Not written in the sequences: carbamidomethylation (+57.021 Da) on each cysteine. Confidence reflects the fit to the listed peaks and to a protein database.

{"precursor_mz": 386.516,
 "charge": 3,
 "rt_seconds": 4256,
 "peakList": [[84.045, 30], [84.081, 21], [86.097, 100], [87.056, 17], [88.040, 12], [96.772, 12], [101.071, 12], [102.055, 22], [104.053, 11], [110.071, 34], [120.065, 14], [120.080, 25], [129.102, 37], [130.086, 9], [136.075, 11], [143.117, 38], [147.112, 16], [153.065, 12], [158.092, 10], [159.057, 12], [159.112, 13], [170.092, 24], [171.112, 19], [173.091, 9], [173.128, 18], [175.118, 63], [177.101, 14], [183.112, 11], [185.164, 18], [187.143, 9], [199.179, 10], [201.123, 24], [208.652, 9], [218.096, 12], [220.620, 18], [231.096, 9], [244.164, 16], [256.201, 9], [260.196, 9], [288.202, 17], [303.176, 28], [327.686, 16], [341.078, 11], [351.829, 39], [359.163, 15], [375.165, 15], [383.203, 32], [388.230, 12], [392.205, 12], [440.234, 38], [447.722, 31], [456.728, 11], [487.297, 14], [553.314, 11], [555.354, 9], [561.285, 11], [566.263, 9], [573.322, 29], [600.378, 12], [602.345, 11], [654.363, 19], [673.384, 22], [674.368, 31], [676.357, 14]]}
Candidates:
1) NMEETLHQR (very strong, 99%)
Modified residues: none
Elemental formula: C46H76N16O17S
Calculated mass: 1156.5295 Da
Backbone bonds with an ion: 7 of 8
Peptide ends: one end was not made by the enzyme
Order not shown by the fragments: N1-M2
Fragment ions: 86.097 is immonium L/I, 175.118 is y1, 440.234 is y3, 110.071 is immonium H, 383.203 is y6-H2O²⁺, 447.722 is y7-H2O²⁺, 84.045 is immonium E-H2O, 303.176 is y2, 102.055 is immonium E, 654.363 is y5, 220.620 is y3²⁺, 87.056 is a1, 327.686 is y5²⁺, 101.071 is immonium Q, 218.096 is a2, 392.205 is y6²⁺, 104.053 is immonium M, 553.314 is y4, 456.728 is y7²⁺, 158.092 is y1-NH3

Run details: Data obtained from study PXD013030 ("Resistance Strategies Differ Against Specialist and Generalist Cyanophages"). Recorded for this sample: organism: Synechococcus; treatment: cyanophage infection. enzyme=trypsin. Note that the data were acquired on Q Exactive with HCD fragmentation.